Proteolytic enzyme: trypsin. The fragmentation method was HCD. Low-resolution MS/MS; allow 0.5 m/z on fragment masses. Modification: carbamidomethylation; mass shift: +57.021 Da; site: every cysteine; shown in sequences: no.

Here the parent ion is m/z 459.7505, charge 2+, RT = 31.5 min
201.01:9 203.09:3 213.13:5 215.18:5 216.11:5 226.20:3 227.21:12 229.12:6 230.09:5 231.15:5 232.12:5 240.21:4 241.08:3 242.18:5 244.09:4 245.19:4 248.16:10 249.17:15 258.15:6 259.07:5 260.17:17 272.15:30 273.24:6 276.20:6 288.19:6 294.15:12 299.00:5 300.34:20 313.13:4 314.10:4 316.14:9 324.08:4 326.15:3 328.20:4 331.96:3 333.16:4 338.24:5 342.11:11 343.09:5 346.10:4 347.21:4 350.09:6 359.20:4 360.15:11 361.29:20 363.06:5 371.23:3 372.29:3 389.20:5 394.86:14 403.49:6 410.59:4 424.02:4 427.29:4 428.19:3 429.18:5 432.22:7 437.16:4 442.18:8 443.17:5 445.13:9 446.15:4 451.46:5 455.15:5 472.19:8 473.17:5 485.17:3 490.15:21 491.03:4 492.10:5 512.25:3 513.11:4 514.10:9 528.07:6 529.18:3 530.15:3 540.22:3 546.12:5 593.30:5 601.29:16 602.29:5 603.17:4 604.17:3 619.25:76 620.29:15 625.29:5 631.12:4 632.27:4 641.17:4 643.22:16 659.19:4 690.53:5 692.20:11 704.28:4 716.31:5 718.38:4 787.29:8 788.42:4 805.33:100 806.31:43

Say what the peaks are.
[(260.17, "y(2)"), (272.15, "a(2)"), (300.34, "b(2)"), (361.29, "y(3)"), (429.18, "b(3)"), (490.15, "y(4)"), (491.03, "y(4) M+1"), (540.22, "b(4)-H2O"), (601.29, "y(5)-H2O"), (619.25, "y(5)"), (620.29, "y(5) M+1"), (659.19, "b(5)"), (805.33, "y(6)"), (806.31, "y(6) M+1")]

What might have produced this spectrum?
IWEETLK (very likely)

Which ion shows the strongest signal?
The ion at m/z 805.33 is y(6), corresponding to the last 6 residues (WEETLK), charge 1+.

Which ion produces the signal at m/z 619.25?
The peak at m/z 619.25 is the ion y(5), which here means the last 5 residues (EETLK), charge 1+.

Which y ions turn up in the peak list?
y2, y3, y4, y5 and y6.

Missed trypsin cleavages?
No missed sites.